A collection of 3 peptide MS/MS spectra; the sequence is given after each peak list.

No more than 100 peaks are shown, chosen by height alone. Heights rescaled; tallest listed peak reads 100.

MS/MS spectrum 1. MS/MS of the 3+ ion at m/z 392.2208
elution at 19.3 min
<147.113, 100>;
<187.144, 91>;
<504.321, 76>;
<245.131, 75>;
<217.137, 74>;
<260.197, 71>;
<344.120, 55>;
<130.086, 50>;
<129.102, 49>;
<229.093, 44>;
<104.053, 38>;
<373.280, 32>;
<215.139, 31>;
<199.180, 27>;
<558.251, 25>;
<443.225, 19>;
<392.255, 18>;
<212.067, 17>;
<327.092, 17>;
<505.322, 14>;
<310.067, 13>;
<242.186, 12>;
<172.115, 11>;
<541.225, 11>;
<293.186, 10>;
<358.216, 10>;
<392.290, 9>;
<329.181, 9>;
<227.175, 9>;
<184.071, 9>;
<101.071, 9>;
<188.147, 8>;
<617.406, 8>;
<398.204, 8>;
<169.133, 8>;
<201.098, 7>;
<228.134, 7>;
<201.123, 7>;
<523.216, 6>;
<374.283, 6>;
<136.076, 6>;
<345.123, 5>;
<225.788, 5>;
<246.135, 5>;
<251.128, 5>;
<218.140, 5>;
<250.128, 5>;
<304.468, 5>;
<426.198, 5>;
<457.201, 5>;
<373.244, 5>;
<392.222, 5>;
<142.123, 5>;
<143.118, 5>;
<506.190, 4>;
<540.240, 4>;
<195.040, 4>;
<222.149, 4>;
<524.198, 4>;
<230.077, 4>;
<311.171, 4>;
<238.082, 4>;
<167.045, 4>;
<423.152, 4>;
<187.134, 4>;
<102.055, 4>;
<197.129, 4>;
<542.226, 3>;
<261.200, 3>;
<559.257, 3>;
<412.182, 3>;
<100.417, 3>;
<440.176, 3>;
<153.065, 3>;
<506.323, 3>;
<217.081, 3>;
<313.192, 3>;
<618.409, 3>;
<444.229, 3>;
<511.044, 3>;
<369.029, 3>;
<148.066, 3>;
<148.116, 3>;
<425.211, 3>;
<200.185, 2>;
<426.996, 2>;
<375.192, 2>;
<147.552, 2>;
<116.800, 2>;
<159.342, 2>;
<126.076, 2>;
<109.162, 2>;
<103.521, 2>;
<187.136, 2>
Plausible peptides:
  TLNNDIMLIK (99%)
Mods: none
Monoisotopic mass: 1173.6427 Da
Error: -1.8 ppm
Intensity explained: 79%
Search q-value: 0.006
Explained peaks:
ion	m/z
y1	147.11
y3++	187.14
y4	504.32
int(IM)	245.13
int(IM-CO)	217.14
y2	260.20
int(NND)	344.12
y1-NH3	130.09
y1-H2O	129.10
int(NN)	229.09
Imm-M	104.05
y3	373.28
b2	215.14
int(LI-CO)	199.18
b5	558.25
b4	443.23
y4 isotope	505.32
y2-H2O	242.19
b5-NH3	541.23
int(IML)	358.22
b3	329.18
int(LI)	227.18
y5	617.41
int(NN-CO)	201.10
int(LN)	228.13
y3 isotope	374.28
int(NND) isotope	345.12
int(IM) isotope	246.14
int(IM-CO) isotope	218.14
b4-NH3	426.20
int(LNND)	457.20
parent+++	392.22
b5-H2O	540.24
int(ND)	230.08
b3-H2O	311.17
b2-H2O	197.13
b5-NH3 isotope	542.23
y2 isotope	261.20
b5 isotope	559.26
y4 2nd isotope	506.32
y5 isotope	618.41
b4 isotope	444.23
y1 isotope	148.12
b4-H2O	425.21
int(LI-CO) isotope	200.19

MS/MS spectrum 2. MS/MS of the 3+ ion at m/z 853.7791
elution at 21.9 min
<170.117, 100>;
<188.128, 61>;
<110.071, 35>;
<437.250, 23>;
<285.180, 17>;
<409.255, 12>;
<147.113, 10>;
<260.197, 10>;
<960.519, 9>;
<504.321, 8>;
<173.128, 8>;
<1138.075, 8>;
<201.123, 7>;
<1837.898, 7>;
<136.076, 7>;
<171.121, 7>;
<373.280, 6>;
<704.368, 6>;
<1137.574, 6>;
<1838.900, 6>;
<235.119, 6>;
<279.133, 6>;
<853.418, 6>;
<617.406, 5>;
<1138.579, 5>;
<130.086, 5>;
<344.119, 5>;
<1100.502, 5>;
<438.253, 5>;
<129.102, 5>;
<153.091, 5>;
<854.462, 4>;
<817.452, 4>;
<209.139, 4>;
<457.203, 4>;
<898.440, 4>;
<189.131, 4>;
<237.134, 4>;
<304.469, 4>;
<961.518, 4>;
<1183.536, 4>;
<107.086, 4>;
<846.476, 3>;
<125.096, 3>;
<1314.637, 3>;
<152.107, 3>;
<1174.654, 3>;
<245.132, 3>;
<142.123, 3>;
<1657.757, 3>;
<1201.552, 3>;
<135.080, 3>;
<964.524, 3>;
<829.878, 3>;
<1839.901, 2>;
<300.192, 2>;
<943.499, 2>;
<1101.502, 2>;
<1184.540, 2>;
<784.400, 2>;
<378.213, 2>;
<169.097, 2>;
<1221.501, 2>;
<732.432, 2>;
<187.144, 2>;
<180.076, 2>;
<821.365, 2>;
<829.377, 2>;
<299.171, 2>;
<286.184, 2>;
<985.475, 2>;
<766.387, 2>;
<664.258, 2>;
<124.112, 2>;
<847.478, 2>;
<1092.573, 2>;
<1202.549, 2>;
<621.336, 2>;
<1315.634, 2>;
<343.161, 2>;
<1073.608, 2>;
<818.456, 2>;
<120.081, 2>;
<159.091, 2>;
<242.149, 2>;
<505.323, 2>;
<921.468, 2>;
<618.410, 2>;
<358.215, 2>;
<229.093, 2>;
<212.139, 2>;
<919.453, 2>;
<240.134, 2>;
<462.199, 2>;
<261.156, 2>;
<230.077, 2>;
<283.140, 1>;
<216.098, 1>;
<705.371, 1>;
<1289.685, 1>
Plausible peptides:
  ASKSIVHPSYNSNTLNNDIMLIK (90%)
Mods: none
Monoisotopic mass: 2558.3163 Da
Error: -0.3 ppm
Intensity explained: 29%
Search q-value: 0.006
Explained peaks:
ion	m/z
Imm-H	110.07
int(SIVH)	437.25
y1	147.11
y2	260.20
y8	960.52
y4	504.32
Imm-Y	136.08
y3	373.28
y5	617.41
y1-NH3	130.09
int(NND)	344.12
int(SIVH) isotope	438.25
y1-H2O	129.10
int(LNND)	457.20
y8 isotope	961.52
y7	846.48
y10	1174.65
int(SIV)	300.19
y8-NH3	943.50
y6	732.43
y3++	187.14
y7 isotope	847.48
int(NDI)	343.16
y9	1073.61
y4 isotope	505.32
y5 isotope	618.41
int(IML)	358.22
int(PSYN)	462.20

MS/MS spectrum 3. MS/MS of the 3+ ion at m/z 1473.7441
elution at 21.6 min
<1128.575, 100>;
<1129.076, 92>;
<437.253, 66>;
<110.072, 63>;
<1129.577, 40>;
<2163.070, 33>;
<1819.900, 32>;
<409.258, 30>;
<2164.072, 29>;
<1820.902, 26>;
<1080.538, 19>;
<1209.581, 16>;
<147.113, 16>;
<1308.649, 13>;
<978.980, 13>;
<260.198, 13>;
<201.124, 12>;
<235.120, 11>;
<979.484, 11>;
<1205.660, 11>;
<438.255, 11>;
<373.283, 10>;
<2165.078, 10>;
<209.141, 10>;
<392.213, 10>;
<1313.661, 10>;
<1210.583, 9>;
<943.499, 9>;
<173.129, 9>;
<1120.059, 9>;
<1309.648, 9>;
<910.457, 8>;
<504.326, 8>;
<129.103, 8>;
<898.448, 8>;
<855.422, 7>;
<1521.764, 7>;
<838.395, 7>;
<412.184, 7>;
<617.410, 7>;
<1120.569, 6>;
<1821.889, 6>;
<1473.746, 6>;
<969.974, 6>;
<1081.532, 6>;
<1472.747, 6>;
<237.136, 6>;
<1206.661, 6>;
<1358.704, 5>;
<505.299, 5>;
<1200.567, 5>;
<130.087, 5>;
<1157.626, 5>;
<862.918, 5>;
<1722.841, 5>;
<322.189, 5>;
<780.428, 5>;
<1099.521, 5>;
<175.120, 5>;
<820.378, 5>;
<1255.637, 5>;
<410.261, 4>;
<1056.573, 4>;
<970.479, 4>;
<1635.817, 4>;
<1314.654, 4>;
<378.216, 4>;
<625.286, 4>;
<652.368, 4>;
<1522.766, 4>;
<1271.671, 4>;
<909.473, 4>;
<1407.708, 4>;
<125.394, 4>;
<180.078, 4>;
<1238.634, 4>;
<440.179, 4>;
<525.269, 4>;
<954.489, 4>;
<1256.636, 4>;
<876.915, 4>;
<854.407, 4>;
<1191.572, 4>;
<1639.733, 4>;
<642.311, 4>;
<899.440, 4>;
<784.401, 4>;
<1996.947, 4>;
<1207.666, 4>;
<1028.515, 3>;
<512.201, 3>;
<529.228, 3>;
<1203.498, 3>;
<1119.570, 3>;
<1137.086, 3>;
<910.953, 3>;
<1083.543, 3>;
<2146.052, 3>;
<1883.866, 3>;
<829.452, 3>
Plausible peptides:
  LGEDNINVVEGNEQFISASKSIVHPSYNSNTLNNDIMLIK picked at isotope +2 (85%)
Mods: none
Monoisotopic mass: 4416.1907 Da
Intensity explained: 62%
Explained peaks:
ion	m/z
y20-NH3++	1128.58
y20-NH3++ isotope	1129.08
int(SIVH)	437.25
Imm-H	110.07
y20-NH3++ 2nd isotope	1129.58
y16-NH3	1819.90
y16-NH3 isotope	1820.90
y1	147.11
y17-NH3++	978.98
y2	260.20
int(IS)	201.12
int(HP)	235.12
y17-NH3++ isotope	979.48
int(SIVH) isotope	438.26
y3	373.28
int(VH-CO)	209.14
y8-NH3	943.50
int(IS-CO)	173.13
y16-NH3++	910.46
y4	504.33
y1-H2O	129.10
b8	855.42
b28++	1521.76
b8-NH3	838.40
y5	617.41
int(VH)	237.14
y12-NH3	1358.70
y1-NH3	130.09
y10-NH3	1157.63
y15-NH3	1722.84
y9-NH3	1056.57
y14-NH3	1635.82
b6-NH3	625.29
y11-NH3	1271.67
b9	954.49
b6	642.31
y18-NH3++	1028.52
b5-NH3	512.20
b5	529.23
y20++	1137.09
y16-NH3++ isotope	910.95
b10	1083.54
y7-NH3	829.45

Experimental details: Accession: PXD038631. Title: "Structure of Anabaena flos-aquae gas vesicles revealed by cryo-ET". The specimen is from Dolichospermum flos-aquae 04-10. Cross-linking mass spectrometry of purified native gas vesicles from Anabaena flos-aquae, used to support a cryo-electron tomography structure of the gas vesicle shell. Two runs, one per cross-linker (BS3 or DSSO). Purified native gas vesicles in HEPES cross-linked with BS3 or DSSO, quenched with Tris, S-Trap trypsin digestion; nanoLC C18 Aurora column, 43 min gradient, positive mode DDA top-12 on Q Exactive HF. Digestion: trypsin. Acquisition: HCD on Q Exactive HF.